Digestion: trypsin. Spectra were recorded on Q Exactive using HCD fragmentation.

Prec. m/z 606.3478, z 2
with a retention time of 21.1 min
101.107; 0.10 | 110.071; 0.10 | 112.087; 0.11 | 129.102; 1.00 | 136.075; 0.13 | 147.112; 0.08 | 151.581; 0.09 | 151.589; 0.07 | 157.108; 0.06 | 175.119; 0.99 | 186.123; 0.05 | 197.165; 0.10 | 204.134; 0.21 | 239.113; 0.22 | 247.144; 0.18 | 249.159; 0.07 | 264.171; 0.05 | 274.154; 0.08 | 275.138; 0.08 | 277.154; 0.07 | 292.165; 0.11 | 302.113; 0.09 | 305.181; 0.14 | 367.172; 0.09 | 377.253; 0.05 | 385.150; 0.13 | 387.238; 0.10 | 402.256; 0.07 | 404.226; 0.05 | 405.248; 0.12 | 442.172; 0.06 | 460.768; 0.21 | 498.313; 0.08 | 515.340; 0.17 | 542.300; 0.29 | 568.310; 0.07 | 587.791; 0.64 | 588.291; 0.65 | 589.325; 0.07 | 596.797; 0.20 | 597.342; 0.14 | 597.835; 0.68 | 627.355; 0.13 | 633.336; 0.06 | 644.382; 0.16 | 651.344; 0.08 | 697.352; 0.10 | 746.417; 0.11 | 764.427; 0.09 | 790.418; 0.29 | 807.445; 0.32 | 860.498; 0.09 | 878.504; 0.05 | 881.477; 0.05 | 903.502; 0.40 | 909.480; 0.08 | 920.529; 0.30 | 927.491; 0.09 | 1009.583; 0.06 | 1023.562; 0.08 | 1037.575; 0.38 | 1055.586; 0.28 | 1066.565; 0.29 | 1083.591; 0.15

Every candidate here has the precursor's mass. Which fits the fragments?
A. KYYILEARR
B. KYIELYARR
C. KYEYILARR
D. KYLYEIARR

D, peptide KYLYEIARR.

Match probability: 0.99
Ions assigned: {"a1": 101.107, "R-NH3 immonium": 112.087, "Y immonium": 136.075, "y1-H2O": 157.108, "y1": 175.119, "int. YL-CO": 249.159, "a2": 264.171, "b2-H2O": 274.154, "b2-NH3": 275.138, "int. YL": 277.154, "b2": 292.165, "a3": 377.253, "b3-H2O": 387.238, "y3": 402.256, "y6(2+)": 404.226, "b3": 405.248, "y7(2+)": 460.768, "y4-NH3": 498.313, "y4": 515.340, "y8(2+)": 542.300, "b4": 568.310, "precursor-H2O(2+)": 597.342, "precursor-NH3(2+)": 597.835, "y5-NH3": 627.355, "y5": 644.382, "b5": 697.352, "y6-NH3": 790.418, "y6": 807.445, "b7": 881.477, "y7-NH3": 903.502, "y7": 920.529, "a8": 1009.583, "b8": 1037.575, "y8-NH3": 1066.565, "y8": 1083.591}